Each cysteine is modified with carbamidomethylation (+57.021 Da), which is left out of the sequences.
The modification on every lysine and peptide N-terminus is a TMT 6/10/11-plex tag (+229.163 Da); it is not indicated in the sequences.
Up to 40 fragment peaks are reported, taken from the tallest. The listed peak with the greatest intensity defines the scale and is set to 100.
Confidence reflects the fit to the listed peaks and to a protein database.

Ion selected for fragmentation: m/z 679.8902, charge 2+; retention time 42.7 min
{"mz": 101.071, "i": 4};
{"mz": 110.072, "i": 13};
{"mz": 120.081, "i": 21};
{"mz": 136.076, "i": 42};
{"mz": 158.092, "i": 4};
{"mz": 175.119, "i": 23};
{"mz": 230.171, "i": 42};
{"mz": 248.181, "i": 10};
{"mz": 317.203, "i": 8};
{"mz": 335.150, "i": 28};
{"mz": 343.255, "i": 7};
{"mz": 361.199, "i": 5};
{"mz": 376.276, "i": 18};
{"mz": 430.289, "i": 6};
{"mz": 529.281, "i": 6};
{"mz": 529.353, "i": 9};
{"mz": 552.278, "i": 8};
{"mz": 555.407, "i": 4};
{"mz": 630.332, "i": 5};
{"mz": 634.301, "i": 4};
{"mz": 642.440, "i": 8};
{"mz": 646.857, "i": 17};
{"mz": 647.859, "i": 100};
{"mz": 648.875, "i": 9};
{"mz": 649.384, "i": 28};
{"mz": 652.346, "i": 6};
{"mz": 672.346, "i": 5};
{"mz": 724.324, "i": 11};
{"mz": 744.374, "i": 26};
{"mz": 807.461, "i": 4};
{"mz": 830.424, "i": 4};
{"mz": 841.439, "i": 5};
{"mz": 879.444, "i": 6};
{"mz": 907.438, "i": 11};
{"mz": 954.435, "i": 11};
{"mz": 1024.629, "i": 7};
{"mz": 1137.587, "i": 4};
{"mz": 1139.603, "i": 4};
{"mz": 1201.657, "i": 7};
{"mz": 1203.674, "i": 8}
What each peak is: 175.119 -> y1, 335.150 -> y2, 830.424 -> y7, 317.203 -> b1, 430.289 -> b2, 529.353 -> b3, 642.440 -> b4, 1024.629 -> b8, 158.092 -> y1-17, 230.171 -> tag ion
Best match: SLVIGPLDCR
Estimated confidence: 0.99
Lower-ranked matches: -
Modifications: only the fixed ones
Mass error: +5.0 ppm
Matched intensity: 25%
Cleavages seen: 6 of 9
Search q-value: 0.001
Neutral mass: 1357.766 Da

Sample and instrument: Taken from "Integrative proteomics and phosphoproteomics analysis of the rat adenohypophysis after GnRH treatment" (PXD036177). The sample was prepared from Rattus norvegicus. Experimental condition: material: adenohypophysis; multiplexed conditions: negative control and GnRH (gonadorelin) treated. Protease: trypsin. The measurements used Q Exactive HF as the mass spectrometer and HCD for fragmentation.